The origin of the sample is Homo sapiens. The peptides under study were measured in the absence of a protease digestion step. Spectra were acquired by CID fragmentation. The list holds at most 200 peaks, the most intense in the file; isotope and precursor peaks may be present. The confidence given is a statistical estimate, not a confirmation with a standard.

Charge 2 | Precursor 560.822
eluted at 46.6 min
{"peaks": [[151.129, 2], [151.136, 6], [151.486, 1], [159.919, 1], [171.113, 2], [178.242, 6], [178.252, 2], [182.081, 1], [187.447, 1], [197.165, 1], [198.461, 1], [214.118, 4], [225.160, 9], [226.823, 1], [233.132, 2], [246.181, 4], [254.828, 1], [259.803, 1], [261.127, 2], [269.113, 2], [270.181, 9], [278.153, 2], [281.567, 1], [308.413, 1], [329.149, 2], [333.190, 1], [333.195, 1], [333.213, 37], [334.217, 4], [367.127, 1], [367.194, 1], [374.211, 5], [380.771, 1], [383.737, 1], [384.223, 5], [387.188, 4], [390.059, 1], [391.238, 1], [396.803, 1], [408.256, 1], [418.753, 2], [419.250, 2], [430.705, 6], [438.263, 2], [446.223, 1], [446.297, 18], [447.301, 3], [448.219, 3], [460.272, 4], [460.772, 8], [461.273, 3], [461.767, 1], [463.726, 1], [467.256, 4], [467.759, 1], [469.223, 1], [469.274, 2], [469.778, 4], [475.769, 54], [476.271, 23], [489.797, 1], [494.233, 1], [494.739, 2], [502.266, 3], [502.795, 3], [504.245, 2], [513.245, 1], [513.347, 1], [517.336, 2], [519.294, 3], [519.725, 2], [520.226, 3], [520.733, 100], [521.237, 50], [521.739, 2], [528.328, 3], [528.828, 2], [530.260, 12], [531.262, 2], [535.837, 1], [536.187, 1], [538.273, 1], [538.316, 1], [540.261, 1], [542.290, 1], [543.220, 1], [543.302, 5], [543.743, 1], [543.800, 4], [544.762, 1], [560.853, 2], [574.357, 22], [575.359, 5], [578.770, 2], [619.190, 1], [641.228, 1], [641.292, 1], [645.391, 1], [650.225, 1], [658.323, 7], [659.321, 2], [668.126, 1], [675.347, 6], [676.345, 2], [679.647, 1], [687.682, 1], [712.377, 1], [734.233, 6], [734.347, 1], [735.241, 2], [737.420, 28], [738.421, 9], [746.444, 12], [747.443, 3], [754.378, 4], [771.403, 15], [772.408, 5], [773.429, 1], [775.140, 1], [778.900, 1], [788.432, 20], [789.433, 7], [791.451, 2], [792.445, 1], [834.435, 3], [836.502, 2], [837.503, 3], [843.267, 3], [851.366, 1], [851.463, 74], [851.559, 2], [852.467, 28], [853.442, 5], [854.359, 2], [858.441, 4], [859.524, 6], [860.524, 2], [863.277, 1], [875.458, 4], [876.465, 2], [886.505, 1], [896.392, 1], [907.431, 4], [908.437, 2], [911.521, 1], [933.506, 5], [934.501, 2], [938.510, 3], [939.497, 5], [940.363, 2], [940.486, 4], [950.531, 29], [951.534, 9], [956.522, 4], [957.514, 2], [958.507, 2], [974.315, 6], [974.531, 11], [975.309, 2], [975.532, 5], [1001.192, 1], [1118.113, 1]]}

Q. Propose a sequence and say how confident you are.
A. GLVNYQISVK, 99%

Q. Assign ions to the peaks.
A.
- 246.181: y2 +VK
- 333.213: y3 +S
- 446.297: y4 +I
- 574.357: y5 +Q
- 737.420: y6 +Y
- 851.463: y7 +N
- 950.531: y8 +V
- 475.769: y8++
- 171.113: b2 +GL
- 270.181: b3 +V
- 384.223: b4 +N
- 675.347: b6 +YQ
- 788.432: b7 +I
- 875.458: b8 +S
- 974.531: b9 +V
- 834.435: y7-NH3
- 933.506: y8-NH3
- 467.256: y8-NH3++
- 367.194: b4-NH3
- 530.260: b5-NH3
- 658.323: b6-NH3
- 771.403: b7-NH3
- 858.441: b8-NH3
- 956.522: b9-H2O
- 214.118: VN internal
- 334.217: y3 iso1
- 447.301: y4 iso1
- 467.759: y8-NH3++ iso1
- 476.271: y8++ iso1
- 531.262: b5-NH3 iso1
- 575.359: y5 iso1
- 659.321: b6-NH3 iso1
- 676.345: b6 iso1
- 738.421: y6 iso1
- 772.408: b7-NH3 iso1
- 789.433: b7 iso1
- 852.467: y7 iso1
- 876.465: b8 iso1
- 934.501: y8-NH3 iso1
- 951.534: y8 iso1
- 975.532: b9 iso1

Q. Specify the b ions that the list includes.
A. b2, b3, b4, b6, b7, b8 and b9.

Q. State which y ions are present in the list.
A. y2, y3, y4, y5, y6, y7 and y8.